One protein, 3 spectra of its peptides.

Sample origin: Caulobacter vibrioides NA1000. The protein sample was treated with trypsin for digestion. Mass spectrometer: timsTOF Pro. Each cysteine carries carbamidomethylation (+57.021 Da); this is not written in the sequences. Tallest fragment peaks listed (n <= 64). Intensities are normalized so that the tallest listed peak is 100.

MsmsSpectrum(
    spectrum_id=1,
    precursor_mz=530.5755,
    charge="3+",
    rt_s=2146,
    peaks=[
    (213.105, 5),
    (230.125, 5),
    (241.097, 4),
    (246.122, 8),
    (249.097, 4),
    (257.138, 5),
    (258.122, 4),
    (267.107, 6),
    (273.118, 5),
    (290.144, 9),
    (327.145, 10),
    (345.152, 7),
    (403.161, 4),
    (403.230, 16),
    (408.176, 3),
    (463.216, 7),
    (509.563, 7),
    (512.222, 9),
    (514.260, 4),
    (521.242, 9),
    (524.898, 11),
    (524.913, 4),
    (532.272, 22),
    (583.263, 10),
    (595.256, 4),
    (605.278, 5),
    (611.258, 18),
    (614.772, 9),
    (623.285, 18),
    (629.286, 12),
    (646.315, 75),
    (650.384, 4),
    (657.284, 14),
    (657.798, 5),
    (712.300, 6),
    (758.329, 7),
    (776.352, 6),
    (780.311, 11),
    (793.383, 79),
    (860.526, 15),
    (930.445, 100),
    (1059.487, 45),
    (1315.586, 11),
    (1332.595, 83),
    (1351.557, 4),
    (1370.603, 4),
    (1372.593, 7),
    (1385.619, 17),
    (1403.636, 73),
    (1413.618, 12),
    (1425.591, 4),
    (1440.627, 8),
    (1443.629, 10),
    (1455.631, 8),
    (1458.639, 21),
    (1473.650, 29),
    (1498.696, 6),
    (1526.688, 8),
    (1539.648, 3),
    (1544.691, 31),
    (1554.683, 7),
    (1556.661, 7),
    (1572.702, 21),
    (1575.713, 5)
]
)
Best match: WASWEHFNELDR (very high, 99%)
Peak annotations: 930.445 y_7; 1332.595 y_10; 793.383 y_6; 646.315 y_5; 1403.636 y_11; 1059.487 y_8; 532.272 y_4; 623.285 y_9^2+; 1385.619 y_11-H2O; 403.230 y_3; 629.286 y_5-NH3; 524.898 precursor-NH3^3+; 327.145 b_3-H2O; 290.144 y_2; 521.242 y_8-H2O^2+; 614.772 y_9-NH3^2+; 345.152 b_3; 267.107 EH internal; 776.352 y_6-NH3; 273.118 y_2-NH3; 657.798 y_10-H2O^2+; 230.125 a_2; 258.122 b_2; 514.260 y_4-H2O; 403.161 SWE internal; 249.097 EH-H2O internal

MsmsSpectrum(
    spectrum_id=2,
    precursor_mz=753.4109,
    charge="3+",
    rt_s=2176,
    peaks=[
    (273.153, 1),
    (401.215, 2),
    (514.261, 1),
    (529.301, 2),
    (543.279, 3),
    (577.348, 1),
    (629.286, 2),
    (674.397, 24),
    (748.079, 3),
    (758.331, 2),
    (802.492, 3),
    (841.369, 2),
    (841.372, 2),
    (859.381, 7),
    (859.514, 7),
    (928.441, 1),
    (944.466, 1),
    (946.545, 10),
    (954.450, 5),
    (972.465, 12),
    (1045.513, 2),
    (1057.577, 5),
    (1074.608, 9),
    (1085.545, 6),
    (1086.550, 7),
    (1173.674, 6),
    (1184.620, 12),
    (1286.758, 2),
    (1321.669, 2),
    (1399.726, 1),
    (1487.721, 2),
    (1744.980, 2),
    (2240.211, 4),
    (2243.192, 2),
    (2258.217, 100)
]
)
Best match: RLEDDETLLVQSGKPVGVFR (very high, 99%)
Peak annotations: 2258.217 precursor; 674.397 y_6; 1184.620 b_10; 972.465 b_8; 946.545 y_9; 1074.608 y_10; 859.381 b_7; 1086.550 b_9 isotope; 859.514 y_8; 1173.674 y_11; 1085.545 b_9; 954.450 b_8-H2O; 1057.577 y_10-NH3; 543.279 b_9^2+; 802.492 y_7; 758.331 b_6; 1286.758 y_12; 401.215 QSGK internal; 841.369 b_7-H2O; 529.301 y_10-NH3^2+; 629.286 b_5; 1744.980 y_16; 577.348 y_5; 944.466 a_8; 514.261 b_4; 273.153 SGK internal

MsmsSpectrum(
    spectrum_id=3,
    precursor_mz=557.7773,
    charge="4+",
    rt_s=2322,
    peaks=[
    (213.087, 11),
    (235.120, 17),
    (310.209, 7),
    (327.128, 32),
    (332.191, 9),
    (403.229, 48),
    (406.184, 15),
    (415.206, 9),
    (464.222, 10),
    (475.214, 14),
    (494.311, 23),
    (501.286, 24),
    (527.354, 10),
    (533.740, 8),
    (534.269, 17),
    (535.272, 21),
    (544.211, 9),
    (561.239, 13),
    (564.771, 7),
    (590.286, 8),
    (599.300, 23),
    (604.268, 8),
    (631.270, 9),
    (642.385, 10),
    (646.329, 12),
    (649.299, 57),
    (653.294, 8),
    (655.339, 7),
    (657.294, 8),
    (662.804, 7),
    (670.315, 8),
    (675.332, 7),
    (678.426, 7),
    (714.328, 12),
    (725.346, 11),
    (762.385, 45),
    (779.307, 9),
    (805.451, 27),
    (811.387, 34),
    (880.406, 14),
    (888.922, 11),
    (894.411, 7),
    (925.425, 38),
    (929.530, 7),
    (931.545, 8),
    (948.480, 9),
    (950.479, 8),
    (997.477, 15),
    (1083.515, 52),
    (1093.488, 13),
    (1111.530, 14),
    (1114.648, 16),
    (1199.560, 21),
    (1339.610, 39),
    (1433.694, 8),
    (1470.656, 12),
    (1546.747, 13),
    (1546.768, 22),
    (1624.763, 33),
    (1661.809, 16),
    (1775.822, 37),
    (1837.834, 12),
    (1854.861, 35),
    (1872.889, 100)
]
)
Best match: ELIPDNPHLHNWLDMAGQK (very high, 99%)
Peak annotations: 1872.889 y_16; 649.299 y_6; 403.229 y_4; 762.385 y_7; 1775.822 y_15; 1854.861 y_16-H2O; 327.128 PDN internal; 599.300 PHLHN internal; 1546.768 y_13; 1199.560 y_10; 534.269 y_5; 561.239 PDNPH internal; 725.346 y_12^2+; 332.191 y_3

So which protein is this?
Urocanate hydratase (hutU, B8H2R9).

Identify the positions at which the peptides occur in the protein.
RLEDDETLLVQSGKPVGVFR (72-91), WASWEHFNELDR (110-121), ELIPDNPHLHNWLDMAGQK (380-398).

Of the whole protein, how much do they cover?
51 of the 554 residues, or 9%.